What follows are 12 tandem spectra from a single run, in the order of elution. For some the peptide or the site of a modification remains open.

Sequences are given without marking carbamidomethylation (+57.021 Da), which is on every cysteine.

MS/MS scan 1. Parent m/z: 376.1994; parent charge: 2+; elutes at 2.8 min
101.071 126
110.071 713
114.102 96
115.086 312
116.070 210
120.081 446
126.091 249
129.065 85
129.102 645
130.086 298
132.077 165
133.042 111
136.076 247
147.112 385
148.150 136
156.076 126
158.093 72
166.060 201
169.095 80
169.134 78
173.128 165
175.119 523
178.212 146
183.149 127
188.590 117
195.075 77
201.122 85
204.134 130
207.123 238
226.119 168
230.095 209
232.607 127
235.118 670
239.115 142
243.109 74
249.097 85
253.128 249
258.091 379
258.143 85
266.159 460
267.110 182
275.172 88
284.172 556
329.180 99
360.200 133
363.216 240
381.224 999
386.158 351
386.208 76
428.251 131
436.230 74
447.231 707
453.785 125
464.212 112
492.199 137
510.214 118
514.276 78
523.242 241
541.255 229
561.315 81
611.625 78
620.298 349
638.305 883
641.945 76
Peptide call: none found

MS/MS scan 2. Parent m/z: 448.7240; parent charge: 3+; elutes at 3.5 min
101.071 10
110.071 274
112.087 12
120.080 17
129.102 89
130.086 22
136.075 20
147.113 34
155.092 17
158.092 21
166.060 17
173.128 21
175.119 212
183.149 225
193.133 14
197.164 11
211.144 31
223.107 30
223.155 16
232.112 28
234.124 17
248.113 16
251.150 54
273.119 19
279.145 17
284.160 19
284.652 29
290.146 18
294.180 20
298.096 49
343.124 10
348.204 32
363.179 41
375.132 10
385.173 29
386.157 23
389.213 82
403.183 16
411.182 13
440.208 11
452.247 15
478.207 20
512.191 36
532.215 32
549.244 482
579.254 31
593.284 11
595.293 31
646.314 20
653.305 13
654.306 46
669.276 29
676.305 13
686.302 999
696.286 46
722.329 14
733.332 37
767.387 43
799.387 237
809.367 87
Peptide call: no confident match

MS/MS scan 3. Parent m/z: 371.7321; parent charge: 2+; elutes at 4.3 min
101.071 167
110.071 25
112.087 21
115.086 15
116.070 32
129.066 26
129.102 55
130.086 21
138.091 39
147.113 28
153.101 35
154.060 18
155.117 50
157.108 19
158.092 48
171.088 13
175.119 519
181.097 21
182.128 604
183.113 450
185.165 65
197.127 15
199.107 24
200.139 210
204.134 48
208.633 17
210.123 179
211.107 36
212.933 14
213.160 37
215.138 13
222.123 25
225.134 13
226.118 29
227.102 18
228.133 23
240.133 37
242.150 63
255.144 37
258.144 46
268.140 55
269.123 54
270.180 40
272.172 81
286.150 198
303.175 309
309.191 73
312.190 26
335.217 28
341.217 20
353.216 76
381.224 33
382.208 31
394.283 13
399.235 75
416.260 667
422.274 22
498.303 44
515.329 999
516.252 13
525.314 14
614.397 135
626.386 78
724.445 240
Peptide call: not identified

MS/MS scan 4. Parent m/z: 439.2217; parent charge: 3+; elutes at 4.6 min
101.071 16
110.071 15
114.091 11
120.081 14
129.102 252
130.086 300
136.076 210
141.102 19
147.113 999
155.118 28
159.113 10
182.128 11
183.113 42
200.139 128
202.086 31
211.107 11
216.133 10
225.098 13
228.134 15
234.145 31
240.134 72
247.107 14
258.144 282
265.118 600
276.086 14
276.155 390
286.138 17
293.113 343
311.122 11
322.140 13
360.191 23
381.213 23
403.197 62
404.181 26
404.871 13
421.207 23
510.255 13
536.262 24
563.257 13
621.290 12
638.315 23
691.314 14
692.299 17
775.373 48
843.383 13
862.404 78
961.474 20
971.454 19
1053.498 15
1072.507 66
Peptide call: no reliable match

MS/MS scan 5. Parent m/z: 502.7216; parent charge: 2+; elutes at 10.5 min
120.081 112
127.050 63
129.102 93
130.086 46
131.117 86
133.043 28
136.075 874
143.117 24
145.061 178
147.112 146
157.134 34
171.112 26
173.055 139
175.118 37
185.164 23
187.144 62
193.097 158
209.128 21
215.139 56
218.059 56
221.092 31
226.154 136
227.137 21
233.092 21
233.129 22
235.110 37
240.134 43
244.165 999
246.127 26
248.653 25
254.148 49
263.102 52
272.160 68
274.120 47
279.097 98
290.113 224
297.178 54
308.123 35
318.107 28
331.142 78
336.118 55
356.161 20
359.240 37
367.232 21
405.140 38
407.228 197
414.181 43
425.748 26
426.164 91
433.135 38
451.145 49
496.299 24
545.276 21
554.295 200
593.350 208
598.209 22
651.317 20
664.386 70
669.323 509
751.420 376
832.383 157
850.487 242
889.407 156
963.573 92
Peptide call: unidentified

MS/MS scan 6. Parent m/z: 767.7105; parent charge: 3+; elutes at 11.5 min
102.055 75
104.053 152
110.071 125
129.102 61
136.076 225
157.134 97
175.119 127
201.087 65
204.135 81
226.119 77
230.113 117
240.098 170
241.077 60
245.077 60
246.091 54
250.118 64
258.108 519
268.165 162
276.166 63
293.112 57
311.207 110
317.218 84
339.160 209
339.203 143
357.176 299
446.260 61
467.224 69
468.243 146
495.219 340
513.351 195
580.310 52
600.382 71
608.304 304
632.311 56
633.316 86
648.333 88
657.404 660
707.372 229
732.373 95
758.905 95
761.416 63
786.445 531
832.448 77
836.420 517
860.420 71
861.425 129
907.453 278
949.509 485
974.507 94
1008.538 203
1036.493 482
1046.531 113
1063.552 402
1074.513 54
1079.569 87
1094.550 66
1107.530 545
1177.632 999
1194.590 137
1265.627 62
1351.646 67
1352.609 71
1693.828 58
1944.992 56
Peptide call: unidentified

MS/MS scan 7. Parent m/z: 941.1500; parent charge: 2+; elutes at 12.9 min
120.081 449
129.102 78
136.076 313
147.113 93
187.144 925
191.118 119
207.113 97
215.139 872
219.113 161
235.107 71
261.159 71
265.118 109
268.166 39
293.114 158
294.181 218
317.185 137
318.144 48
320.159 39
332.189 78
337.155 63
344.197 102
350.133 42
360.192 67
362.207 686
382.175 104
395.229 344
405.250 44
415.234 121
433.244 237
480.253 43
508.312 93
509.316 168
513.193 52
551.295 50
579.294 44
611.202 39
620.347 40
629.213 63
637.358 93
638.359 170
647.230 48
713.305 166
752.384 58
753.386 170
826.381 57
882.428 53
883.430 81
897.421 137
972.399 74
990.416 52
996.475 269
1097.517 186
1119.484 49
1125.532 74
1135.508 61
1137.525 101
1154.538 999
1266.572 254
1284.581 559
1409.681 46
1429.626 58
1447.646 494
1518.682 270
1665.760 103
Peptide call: not identified

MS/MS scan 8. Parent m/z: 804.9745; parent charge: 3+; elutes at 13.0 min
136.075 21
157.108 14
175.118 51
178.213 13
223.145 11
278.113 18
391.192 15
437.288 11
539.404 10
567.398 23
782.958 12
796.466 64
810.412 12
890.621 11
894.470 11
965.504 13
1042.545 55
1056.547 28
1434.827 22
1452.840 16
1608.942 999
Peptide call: unidentified

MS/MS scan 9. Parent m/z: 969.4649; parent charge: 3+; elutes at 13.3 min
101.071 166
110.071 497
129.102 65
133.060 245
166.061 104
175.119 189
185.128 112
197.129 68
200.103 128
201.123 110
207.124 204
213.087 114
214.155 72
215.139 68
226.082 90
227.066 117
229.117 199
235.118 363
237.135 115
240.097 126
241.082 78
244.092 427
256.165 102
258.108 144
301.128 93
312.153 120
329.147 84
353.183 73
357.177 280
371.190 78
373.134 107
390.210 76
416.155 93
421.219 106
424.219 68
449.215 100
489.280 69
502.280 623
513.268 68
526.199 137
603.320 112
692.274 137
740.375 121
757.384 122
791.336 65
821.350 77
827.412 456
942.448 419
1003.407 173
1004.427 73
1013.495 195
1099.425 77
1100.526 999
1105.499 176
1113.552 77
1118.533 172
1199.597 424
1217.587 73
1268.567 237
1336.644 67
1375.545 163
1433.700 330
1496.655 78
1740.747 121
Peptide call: unknown

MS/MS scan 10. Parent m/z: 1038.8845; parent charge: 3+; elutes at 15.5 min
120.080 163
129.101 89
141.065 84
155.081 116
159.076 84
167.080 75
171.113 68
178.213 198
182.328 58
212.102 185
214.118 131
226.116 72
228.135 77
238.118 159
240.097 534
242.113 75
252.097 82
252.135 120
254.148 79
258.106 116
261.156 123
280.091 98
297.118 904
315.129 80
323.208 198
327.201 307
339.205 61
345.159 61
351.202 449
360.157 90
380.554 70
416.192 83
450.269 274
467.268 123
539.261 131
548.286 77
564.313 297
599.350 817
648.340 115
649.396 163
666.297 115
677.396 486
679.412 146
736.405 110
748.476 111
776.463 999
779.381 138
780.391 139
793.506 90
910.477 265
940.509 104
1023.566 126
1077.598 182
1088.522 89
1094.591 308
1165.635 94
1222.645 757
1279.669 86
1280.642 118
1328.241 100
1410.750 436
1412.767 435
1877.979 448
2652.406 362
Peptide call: no reliable match

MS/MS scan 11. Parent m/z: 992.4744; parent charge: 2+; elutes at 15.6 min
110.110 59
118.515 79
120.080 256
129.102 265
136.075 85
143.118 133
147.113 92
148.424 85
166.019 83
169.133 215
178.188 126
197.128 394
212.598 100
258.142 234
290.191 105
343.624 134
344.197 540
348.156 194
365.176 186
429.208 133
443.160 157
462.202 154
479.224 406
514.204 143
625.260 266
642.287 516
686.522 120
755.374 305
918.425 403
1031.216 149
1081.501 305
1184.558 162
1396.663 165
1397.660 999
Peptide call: no peptide assigned

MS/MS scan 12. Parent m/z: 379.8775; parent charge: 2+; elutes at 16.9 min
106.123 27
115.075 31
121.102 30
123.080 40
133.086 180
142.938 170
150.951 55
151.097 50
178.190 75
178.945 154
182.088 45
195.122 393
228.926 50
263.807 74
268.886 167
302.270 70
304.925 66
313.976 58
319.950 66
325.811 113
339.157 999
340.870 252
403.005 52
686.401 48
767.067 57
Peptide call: unknown

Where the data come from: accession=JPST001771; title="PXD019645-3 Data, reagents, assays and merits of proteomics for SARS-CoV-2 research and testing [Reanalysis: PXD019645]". Recorded for this sample: material: cells. Peptides were generated by digestion with trypsin. Acquisition was done on Orbitrap Fusion Lumos.